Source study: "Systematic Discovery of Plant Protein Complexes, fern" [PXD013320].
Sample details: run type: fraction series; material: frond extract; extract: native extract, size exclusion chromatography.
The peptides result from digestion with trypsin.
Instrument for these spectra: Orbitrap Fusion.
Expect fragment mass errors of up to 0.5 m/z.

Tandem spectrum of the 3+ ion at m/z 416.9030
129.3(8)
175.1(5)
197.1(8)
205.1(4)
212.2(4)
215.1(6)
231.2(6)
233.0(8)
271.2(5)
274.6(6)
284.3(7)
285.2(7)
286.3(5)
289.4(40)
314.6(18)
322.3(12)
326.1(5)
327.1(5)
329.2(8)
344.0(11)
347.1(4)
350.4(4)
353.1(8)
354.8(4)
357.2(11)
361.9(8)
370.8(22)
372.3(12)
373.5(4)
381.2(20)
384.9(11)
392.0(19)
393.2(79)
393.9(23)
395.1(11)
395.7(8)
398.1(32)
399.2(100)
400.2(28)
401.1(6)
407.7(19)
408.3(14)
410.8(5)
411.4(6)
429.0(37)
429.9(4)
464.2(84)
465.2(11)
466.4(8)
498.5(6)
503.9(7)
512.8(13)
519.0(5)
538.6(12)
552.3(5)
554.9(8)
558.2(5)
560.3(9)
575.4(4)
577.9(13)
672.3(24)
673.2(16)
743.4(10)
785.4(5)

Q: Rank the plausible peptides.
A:
#1 VKDTDILAAFR, 99%

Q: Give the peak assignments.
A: y1 (175.1), y5++ (289.4), y2 (322.3), y3 (393.2), b8++ (429.0), y4 (464.2), y4 isotope (465.2), y10++ (575.4), b6 (672.3), b7 (785.4)

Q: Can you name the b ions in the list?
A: b6, b7 and b8.

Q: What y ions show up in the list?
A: y1, y2, y3, y4, y5 and y10.

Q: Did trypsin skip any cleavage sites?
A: Yes, 1: after K2.

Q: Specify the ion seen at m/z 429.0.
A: The peak at m/z 429.0 belongs to b8++, i.e. the first 8 residues (VKDTDILA), charge 2+.